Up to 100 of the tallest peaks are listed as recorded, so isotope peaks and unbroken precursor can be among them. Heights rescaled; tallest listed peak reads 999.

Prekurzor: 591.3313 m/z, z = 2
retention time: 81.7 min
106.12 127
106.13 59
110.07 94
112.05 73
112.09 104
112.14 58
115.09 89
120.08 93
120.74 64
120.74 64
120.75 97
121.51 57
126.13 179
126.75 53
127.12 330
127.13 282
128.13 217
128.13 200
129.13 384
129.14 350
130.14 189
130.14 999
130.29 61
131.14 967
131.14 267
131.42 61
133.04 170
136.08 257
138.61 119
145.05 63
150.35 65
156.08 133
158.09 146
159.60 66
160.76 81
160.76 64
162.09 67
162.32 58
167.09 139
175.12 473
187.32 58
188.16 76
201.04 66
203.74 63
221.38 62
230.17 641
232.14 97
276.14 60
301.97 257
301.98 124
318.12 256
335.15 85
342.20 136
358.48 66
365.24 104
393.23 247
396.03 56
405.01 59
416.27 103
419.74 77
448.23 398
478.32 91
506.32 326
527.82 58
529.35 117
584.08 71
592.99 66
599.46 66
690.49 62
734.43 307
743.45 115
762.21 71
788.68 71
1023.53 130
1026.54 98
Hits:
1) [TMT6plex]-YLLDLC[Carbamidomethyl]R (good, 95%)
Molecular formula: C50[13C]4H89N12[15N]O14S
Calculated mass: 1180.6477 Da
Precursor error: +0.3 ppm
Share of listed intensity explained: 67%
Bonds covered: 5 of 6
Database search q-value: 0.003
Precursor neutral mass: 1180.648 Da
Ion assignments:
175.12: y1
335.15: y2
448.23: y3
393.23: b1
506.32: b2
734.43: b4
158.09: y1-NH3
318.12: y2-NH3
365.24: a1
478.32: a2
342.20: LLD internal
112.09: imm R-NH3
133.04: imm C(cam)
136.08: imm Y
230.17: cleaved tag
126.13: tag reporter
127.12: tag reporter
127.13: tag reporter
128.13: tag reporter
128.13: tag reporter
129.13: tag reporter
129.14: tag reporter
130.14: tag reporter
130.14: tag reporter
131.14: tag reporter
131.14: tag reporter

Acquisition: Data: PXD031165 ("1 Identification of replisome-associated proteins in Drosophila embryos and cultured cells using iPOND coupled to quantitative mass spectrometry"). The sample under study is from Drosophila melanogaster. The sample: material: whole embryos; time: 3-5 h after egg laying (post-MZT); extract: iPOND streptavidin pull-down of EdU-labelled nascent chromatin; multiplexed conditions: EdU pulse and thymidine chase replicates. Peptides were generated by digestion with trypsin. Peptide fragmentation: HCD.